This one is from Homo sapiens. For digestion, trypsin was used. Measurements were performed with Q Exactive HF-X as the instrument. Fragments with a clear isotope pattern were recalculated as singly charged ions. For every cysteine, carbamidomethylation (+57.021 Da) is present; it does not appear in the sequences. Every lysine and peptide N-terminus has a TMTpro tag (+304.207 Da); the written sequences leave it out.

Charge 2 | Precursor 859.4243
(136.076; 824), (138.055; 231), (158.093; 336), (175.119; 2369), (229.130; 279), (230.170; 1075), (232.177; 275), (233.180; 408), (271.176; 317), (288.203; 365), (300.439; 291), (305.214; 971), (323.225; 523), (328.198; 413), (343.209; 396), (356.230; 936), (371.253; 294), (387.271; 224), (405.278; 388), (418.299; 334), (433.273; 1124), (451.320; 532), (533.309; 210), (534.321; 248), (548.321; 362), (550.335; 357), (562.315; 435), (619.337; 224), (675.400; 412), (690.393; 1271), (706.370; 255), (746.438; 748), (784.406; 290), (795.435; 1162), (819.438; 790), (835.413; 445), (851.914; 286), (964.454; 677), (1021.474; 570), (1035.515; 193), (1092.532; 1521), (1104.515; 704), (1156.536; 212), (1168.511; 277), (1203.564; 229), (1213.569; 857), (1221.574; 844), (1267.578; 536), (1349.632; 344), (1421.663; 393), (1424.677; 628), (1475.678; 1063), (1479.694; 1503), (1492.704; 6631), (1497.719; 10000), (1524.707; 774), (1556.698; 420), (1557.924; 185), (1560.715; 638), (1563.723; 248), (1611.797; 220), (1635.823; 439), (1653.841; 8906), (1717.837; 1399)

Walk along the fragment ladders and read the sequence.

The neutral mass is 1716.834 Da for the 2+ precursor at m/z 859.4243.

y series read C-terminus first; origin at water plus a proton (19.018):
y1 175.119: +156.101 = R
y2 288.203: +113.084 = L/I
y3 387.271: +99.068 = V
y4 550.335: +163.064 = Y
y? 1156.536: +606.201 = a stretch that the mass alone does not identify
Gap between the last y ion and the whole peptide (MH+): 561.31 = a gap consistent with A + W, or C(+57.02) + P, or E + Q, after taking off the terminal +304.21

b series, reading in from the N-terminus, initial value a proton (1.007):
b1 433.273: +432.266 = Q with the terminal +304.21
b2 562.315: +129.042 = E
b3 619.337: +57.022 = G
b4 706.370: +87.033 = S
b5 835.413: +129.043 = E
b6 964.454: +129.041 = E
b7 1021.474: +57.020 = G
b8 1168.511: +147.037 = M(+15.99)

The matched peptide reads QEGSEEGM(+15.99)YVLR and has a calculated mass of 1716.831 Da. The ladders do not distinguish L from I.

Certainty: 99%
Annotated peaks: y1 +R = 175.119 | y2 +L = 288.203 | y3 +V = 387.271 | y4 +Y = 550.335 | y10 = 1156.536 | b1 +Q = 433.273 | b2 +E = 562.315 | b3 +G = 619.337 | b4 +S = 706.370 | b5 +E = 835.413 | b6 +E = 964.454 | b7 +G = 1021.474 | b8 +M(+15.99) = 1168.511 | y1-NH3 = 158.093 | y2-NH3 = 271.176 | y4-NH3 = 533.309 | y6-CH4SO = 690.393 | y7-CH4SO = 819.438 | y9-CH4SO = 1035.515 | y10-CH4SO = 1092.532 | y11-CH4SO = 1221.574 | b8-CH4SO = 1104.515 | b9-CH4SO = 1267.578 | a1 = 405.278 | a2 = 534.321 | prec = 1717.837 | imm(Y) = 136.076 | intact tag = 305.214